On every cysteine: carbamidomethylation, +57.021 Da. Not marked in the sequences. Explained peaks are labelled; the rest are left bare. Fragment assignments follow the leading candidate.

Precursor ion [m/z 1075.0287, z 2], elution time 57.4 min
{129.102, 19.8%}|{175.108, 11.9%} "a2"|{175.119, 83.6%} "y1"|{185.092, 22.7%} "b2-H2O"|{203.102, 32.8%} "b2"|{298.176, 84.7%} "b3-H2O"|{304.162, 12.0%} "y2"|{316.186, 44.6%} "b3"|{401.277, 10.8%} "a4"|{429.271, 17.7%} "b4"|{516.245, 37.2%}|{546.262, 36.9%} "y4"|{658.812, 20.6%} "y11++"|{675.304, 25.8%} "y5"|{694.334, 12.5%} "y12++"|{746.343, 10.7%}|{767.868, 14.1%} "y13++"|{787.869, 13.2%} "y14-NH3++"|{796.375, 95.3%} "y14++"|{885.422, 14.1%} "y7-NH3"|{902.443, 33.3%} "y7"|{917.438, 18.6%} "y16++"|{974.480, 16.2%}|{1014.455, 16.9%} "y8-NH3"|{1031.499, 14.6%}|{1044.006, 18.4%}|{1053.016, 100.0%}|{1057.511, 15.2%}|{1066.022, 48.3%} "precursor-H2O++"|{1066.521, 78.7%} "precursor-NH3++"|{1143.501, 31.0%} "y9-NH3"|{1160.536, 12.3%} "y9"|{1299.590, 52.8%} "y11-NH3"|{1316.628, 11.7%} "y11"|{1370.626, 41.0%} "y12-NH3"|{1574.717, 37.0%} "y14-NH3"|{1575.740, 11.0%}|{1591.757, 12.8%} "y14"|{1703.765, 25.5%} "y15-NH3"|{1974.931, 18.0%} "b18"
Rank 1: TTLLEGFAGVEEAREQNER (99%)
Modified residues: none | Formula: C90H145N27O34 | Error: -0.9 ppm | Share of listed intensity explained: 80% | Stretches of unproven order: G9-V10, A13-R14, Q16-N17

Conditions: Species of origin: Homo sapiens. Conditions of this sample: clinical group: histologically normal; time: fetal; material: ovary; extract: basic reversed-phase peptide fractionation; method: basic reversed-phase fractionation, LTQ Orbitrap Elite; fraction: 11. Cleavage enzyme: trypsin. For these spectra the fragmentation method was HCD.